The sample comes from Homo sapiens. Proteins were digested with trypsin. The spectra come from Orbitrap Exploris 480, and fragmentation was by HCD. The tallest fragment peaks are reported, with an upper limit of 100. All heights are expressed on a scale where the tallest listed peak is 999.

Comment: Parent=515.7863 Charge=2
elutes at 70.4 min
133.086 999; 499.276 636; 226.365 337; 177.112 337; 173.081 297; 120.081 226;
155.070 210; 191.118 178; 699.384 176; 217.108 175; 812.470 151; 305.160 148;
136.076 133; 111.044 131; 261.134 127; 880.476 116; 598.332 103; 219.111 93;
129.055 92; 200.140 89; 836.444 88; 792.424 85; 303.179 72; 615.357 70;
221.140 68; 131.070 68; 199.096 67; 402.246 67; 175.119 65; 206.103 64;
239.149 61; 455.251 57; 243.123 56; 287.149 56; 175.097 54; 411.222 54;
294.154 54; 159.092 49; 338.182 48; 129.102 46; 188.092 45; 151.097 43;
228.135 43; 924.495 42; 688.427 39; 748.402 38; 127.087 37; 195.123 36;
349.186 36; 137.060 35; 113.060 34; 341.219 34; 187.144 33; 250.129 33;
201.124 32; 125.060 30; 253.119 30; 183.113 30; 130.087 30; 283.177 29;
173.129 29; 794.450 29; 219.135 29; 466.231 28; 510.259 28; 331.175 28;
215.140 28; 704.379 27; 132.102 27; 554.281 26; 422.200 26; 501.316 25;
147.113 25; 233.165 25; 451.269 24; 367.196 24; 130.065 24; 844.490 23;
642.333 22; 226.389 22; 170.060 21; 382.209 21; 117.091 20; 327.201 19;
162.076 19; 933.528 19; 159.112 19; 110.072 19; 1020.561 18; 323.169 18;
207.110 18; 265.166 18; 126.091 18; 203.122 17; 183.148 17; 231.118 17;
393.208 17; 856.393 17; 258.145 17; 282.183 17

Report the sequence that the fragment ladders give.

Precursor: m/z 515.7863; charge: 2+; neutral mass: 1029.558 Da.

Stepping through the y ions from the C-terminus, beginning from water plus a proton (19.018):
y1 175.119: +156.101 = R
y2 338.182: +163.063 = Y
y3 451.269: +113.087 = L/I
y4 598.332: +147.063 = F
y5 699.384: +101.052 = T
y6 812.470: +113.086 = L/I
Step from the final y ion to the whole peptide (MH+): 218.10 = a gap (could be A + F, in either order)

Partial sequence: <gap 218.10>LTFLYR. Read L as L or I.

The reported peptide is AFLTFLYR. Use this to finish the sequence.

218.10 Da is AF, whose residues add up to 218.106.
The peptide's calculated mass is 1029.565 Da.

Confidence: very likely
Annotated peaks: 120.08 immonium F, 136.08 immonium Y, 175.12 y1, 191.12 a2, 219.11 b2, 338.18 y2, 451.27 y3, 598.33 y4, 699.38 y5, 794.45 y6-H2O, 812.47 y6